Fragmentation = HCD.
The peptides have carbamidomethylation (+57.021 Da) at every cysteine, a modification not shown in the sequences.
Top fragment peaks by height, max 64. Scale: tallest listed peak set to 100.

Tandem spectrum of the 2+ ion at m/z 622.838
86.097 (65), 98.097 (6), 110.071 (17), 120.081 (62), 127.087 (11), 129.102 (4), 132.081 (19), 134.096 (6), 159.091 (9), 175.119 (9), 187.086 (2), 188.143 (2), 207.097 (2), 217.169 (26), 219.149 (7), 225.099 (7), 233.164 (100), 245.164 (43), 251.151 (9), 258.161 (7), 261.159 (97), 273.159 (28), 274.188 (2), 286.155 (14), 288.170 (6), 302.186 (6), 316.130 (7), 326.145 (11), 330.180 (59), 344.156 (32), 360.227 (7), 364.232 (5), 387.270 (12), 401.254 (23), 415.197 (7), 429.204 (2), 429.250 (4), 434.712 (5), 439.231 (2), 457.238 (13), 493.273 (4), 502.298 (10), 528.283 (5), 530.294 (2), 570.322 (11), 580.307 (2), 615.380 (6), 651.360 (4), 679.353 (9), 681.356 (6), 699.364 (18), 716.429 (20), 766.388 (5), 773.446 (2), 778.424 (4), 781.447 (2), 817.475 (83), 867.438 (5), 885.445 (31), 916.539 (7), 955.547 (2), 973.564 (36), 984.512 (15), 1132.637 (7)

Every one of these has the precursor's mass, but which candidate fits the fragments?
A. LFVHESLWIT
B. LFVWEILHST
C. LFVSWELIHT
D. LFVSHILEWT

B

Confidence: very high, 99%
Explained peaks:
86.097  imm. L/I
110.071  imm. H
120.081  imm. F
159.091  imm. W
207.097  y2
225.099  internal HS
233.164  a2
251.151  internal LH
258.161  internal VW-CO
261.159  b2
286.155  internal VW
316.130  internal WE
326.145  y3-H2O
344.156  y3
360.227  b3
364.232  internal ILH
415.197  internal VWE
439.231  y4-H2O
457.238  y4
493.273  internal EILH
528.283  internal VWEI
570.322  y5
681.356  y6-H2O
699.364  y6
867.438  y7-H2O
885.445  y7
984.512  y8